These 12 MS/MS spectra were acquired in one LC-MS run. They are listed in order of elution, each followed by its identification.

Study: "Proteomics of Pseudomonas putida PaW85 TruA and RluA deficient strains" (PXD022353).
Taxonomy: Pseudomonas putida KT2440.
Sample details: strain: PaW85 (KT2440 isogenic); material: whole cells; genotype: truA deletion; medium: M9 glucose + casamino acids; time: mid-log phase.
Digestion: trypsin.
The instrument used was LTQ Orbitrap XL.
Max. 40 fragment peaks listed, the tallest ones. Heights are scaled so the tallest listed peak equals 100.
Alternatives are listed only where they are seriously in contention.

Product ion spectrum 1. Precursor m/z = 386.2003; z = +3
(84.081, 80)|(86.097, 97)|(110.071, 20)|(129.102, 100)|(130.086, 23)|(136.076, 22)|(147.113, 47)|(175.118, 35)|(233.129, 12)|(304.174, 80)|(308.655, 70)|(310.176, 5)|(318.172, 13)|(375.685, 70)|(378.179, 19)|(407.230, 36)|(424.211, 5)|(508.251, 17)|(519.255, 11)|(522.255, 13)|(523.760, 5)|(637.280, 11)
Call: LNRGGHDPYK (very likely, 90%)
Modifications: none; Mass error: +0.5 ppm; Intensity explained: 70%; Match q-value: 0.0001; Protein match: Pyruvate dehydrogenase E1 component (aceE, Q88QZ5); Protein positions: 353-362; Observed mass: 1155.579 Da
Fragment matches: {"y(1)-18": 129.102, "imm(L/I)": 86.097, "imm(K-17)": 84.081, "b(7)^2+": 375.685, "y(1)": 147.113, "y(3)": 407.230, "y(1)-17": 130.086, "imm(Y)": 136.076, "imm(H)": 110.071, "y(7)-18^2+": 378.179, "b(6)^2+": 318.172, "y(4)": 522.255, "b(8)^2+": 424.211, "y(2)": 310.176}

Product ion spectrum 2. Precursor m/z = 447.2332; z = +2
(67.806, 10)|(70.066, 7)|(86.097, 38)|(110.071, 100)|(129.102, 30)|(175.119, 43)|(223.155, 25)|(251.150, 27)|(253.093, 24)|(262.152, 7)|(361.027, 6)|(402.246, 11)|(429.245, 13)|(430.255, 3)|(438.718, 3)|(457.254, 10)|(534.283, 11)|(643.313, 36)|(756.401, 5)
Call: HLGEPAGGR (near certain, 99%)
Modifications: none; Mass error: +0.4 ppm; Intensity explained: 72%; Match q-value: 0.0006; Protein match: Heme oxygenase (hemO, Q88P48); Protein positions: 139-147; Observed mass: 892.452 Da
Fragment matches: {"imm(H)": 110.071, "y(1)": 175.119, "imm(L/I)": 86.097, "y(7)": 643.313, "b(2)": 251.150, "a(2)": 223.155, "y(5)": 457.254, "imm(P)": 70.066, "y(8)": 756.401, "parent-17^2+": 438.718}

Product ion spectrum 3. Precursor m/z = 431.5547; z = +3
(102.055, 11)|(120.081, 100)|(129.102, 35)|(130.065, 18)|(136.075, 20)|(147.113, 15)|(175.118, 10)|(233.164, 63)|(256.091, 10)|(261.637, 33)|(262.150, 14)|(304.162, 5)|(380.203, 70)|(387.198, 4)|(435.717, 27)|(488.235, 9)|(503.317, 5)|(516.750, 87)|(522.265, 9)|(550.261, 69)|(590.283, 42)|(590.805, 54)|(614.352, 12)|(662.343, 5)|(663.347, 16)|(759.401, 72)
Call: LFGSEPTKEER (near certain, 99%)
Modifications: none; Mass error: +1.1 ppm; Intensity explained: 62%; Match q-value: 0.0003; Protein match: Lipoprotein (PP_1238, Q88NH1); Protein positions: 316-326; Observed mass: 1291.642 Da
Fragment matches: {"imm(F)": 120.081, "y(9)^2+": 516.750, "y(6)": 759.401, "y(6)^2+": 380.203, "a(2)": 233.164, "y(10)^2+": 590.283, "y(7)-18^2+": 435.717, "imm(E)": 102.055, "y(1)": 175.118, "y(8)^2+": 488.235, "y(2)": 304.162, "y(5)": 662.343, "b(4)-18": 387.198}

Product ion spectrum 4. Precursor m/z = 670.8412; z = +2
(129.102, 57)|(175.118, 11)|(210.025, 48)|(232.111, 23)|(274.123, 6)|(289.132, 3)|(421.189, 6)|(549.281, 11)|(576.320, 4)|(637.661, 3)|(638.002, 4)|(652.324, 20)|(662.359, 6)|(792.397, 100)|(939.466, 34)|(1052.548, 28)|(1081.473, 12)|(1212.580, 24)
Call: KC(+57.02)LFPAAGYGTR (very likely, 90%)
Modifications: carbamidomethylation on C2; Mass error: -2.1 ppm; Intensity explained: 56%; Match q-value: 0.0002; Protein match: UTP--glucose-1-phosphate uridylyltransferase (galU, Q88GA4); Protein positions: 4-15; Observed mass: 1339.668 Da
Fragment matches: {"y(8)": 792.397, "y(9)": 939.466, "y(10)": 1052.548, "y(11)": 1212.580, "b(4)": 549.281, "y(1)": 175.118, "int C(+57.02)LF": 421.189, "int C(+57.02)L": 274.123, "b(2)": 289.132}

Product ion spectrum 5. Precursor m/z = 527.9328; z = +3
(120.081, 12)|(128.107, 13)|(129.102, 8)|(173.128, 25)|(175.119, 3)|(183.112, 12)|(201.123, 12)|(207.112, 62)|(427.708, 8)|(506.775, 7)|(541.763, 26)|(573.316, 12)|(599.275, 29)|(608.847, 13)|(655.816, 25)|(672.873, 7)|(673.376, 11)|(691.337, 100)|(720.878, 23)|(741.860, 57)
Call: VTAIDLDRDSYTGR (near certain, 99%)
Modifications: none; Mass error: -1.8 ppm; Intensity explained: 64%; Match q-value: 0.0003; Protein match: Phospholipid ABC transporter binding protein (mlaD, Q88P92); Protein positions: 68-81; Observed mass: 1580.777 Da
Fragment matches: {"y(12)^2+": 691.337, "y(13)^2+": 741.860, "y(10)^2+": 599.275, "y(9)^2+": 541.763, "y(11)^2+": 655.816, "a(2)": 173.128, "b(2)": 201.123, "b(2)-18": 183.112, "y(7)^2+": 427.708, "y(1)": 175.119}

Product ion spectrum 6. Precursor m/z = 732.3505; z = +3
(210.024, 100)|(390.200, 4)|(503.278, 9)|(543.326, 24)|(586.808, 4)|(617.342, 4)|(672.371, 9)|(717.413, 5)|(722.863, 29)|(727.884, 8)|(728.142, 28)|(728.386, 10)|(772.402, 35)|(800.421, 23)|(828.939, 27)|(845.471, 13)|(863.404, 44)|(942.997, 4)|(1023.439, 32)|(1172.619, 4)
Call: FRIEAMDC(+57.02)PTEQTLIQDK (very likely, 90%)
Modifications: carbamidomethylation on C8; Mass error: -4.6 ppm; Intensity explained: 29%; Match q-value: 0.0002; Protein match: P-type Zn(2+) transporter (cadA-III, Q88CP1); Protein positions: 56-73; Observed mass: 2194.030 Da
Fragment matches: {"b(7)": 863.404, "b(8)": 1023.439, "y(7)": 845.471, "y(4)": 503.278, "y(6)": 717.413, "y(10)": 1172.619, "y(10)^2+": 586.808, "y(3)": 390.200, "b(5)": 617.342}

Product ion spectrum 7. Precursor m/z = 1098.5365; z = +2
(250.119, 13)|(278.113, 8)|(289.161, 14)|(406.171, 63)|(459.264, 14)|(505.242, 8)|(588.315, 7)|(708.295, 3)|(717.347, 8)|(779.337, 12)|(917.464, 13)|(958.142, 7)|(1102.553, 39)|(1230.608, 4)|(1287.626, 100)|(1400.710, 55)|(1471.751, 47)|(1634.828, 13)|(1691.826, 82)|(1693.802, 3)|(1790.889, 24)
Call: NYQVGYALGQGQSLEEAVNR (near certain, 99%)
Modifications: none; Mass error: -1.0 ppm; Intensity explained: 98%; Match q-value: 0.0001; Protein match: Glycerol-3-phosphate dehydrogenase [NAD(P)+] (gpsA, Q88FC9); Protein positions: 256-275; Observed mass: 2195.058 Da
Fragment matches: {"y(12)": 1287.626, "y(16)": 1691.826, "b(3)": 406.171, "y(13)": 1400.710, "y(14)": 1471.751, "y(10)": 1102.553, "y(17)": 1790.889, "y(2)": 289.161, "y(4)": 459.264, "y(15)": 1634.828, "y(8)": 917.464, "a(2)": 250.119, "b(7)-17": 779.337, "b(4)": 505.242, "y(6)": 717.347, "b(2)": 278.113, "y(5)": 588.315, "y(11)": 1230.608, "b(6)-17": 708.295}

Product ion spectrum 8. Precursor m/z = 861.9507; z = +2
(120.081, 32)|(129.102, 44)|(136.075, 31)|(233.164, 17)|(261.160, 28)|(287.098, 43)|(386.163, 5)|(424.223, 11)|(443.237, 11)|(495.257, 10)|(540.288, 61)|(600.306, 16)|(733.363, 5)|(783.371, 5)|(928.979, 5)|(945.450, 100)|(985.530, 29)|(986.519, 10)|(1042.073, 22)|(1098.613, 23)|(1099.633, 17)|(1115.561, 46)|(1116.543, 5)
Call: FIYALGIPDVGEETAK (very likely, 90%)
Modifications: none; Mass error: -0.4 ppm; Intensity explained: 56%; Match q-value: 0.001; Protein match: DNA ligase (ligA, Q88F25); Protein positions: 521-536; Observed mass: 1721.887 Da
Fragment matches: {"y(9)": 945.450, "y(11)": 1115.561, "y(1)-18": 129.102, "imm(F)": 120.081, "imm(Y)": 136.075, "b(2)": 261.160, "a(2)": 233.164, "b(3)": 424.223, "b(4)": 495.257, "y(7)": 733.363}

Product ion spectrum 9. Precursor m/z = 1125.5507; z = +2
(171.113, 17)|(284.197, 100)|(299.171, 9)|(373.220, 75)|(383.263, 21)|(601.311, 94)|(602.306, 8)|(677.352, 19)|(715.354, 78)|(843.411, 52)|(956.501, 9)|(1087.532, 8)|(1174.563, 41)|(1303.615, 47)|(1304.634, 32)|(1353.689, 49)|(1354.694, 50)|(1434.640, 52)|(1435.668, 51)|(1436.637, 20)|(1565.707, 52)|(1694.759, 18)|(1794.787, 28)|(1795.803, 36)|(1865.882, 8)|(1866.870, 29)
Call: AVITATQMMESMIQNPMPTR (very likely, 90%)
Modifications: none; Mass error: +8.5 ppm; Intensity explained: 69%; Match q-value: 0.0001; Protein match: Pyruvate kinase (EDF85_2107, A0A9X8HKQ3); Protein positions: 277-296; Observed mass: 2249.087 Da
Fragment matches: {"b(3)": 284.197, "y(5)": 601.311, "y(6)": 715.354, "y(3)": 373.220, "y(12)": 1434.640, "y(7)": 843.411, "y(13)": 1565.707, "y(11)": 1303.615, "y(10)": 1174.563, "y(15) isotope": 1795.803, "y(15)": 1794.787, "b(2)": 171.113, "y(8)": 956.501, "y(9)": 1087.532}

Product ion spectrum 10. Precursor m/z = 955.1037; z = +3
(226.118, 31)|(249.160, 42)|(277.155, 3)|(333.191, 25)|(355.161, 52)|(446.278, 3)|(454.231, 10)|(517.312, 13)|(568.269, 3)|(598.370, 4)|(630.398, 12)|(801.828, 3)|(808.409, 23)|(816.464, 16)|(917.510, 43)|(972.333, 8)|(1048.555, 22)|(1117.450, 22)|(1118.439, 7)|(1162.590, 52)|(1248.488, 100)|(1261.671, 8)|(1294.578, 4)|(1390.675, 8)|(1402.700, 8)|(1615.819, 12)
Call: YLDGC(+57.02)ANHWMPQEVNMTADIALWK (near certain, 99%)
Modifications: carbamidomethylation on C5; Mass error: -1.2 ppm; Intensity explained: 93%; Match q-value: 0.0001; Protein match: Ribonucleoside-diphosphate reductase subunit beta (nrdB, Q88NN0); Protein positions: 110-133; Observed mass: 2862.289 Da
Fragment matches: {"b(10)": 1248.488, "int PQE": 355.161, "y(10)": 1162.590, "y(8)": 917.510, "a(2)": 249.160, "int PQ": 226.118, "y(2)": 333.191, "y(14)^2+": 808.409, "b(9)": 1117.450, "y(9)": 1048.555, "y(7)": 816.464, "y(4)": 517.312, "y(14)": 1615.819, "y(5)": 630.398, "int PQEV": 454.231, "y(11)": 1261.671, "int PQEVN": 568.269, "y(3)": 446.278, "b(13)^2+": 801.828, "b(2)": 277.155}

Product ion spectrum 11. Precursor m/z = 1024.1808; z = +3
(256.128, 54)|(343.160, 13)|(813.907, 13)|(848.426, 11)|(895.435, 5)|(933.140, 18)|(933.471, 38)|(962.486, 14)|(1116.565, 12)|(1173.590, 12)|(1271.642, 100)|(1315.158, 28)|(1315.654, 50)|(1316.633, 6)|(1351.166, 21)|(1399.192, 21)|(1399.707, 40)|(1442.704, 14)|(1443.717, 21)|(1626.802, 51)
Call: SVSPASPVDQSLLYPSPYKEFWQAFAR (very likely, 90%)
Modifications: none; Mass error: -1.0 ppm; Intensity explained: 81%; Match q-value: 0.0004; Protein match: Dipeptide ABC transporter-putative membrane subunit (dppC, Q88PH0); Protein positions: 8-34; Observed mass: 3069.521 Da
Fragment matches: {"y(21)^2+": 1271.642, "b(3)-18": 256.128, "y(13)": 1626.802, "y(22)^2+ isotope": 1315.654, "y(24)^3+ isotope": 933.471, "y(22)^2+": 1315.158, "y(11) isotope": 1443.717, "y(24)^2+": 1399.192, "y(24)^3+": 933.140, "y(11)": 1442.704, "y(13)^2+": 813.907, "int VDQ": 343.160, "y(19)^2+": 1173.590, "y(14)^2+": 895.435}

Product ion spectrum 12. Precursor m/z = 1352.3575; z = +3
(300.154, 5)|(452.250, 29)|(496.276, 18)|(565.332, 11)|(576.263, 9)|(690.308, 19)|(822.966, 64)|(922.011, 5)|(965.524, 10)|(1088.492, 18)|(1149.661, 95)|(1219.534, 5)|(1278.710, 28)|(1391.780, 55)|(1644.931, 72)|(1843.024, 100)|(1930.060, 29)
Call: ADIFENPMGLMGFEFIELASPTPGVLEPVFQILGFTK (very likely, 90%)
Modifications: none; Mass error: -0.1 ppm; Intensity explained: 100%; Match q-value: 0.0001; Protein match: 4-hydroxyphenylpyruvate dioxygenase (hpd, Q88HC7); Protein positions: 2-38; Observed mass: 4054.051 Da
Fragment matches: {"y(17)": 1843.024, "y(10)": 1149.661, "y(15)": 1644.931, "y(15)^2+": 822.966, "y(12)": 1391.780, "y(4)": 452.250, "y(18)": 1930.060, "y(11)": 1278.710, "b(6)": 690.308, "int PGVLE": 496.276, "b(10)": 1088.492, "y(5)": 565.332, "y(18)^2+": 965.524, "b(5)": 576.263, "y(17)^2+": 922.011, "b(11)": 1219.534, "b(3)": 300.154}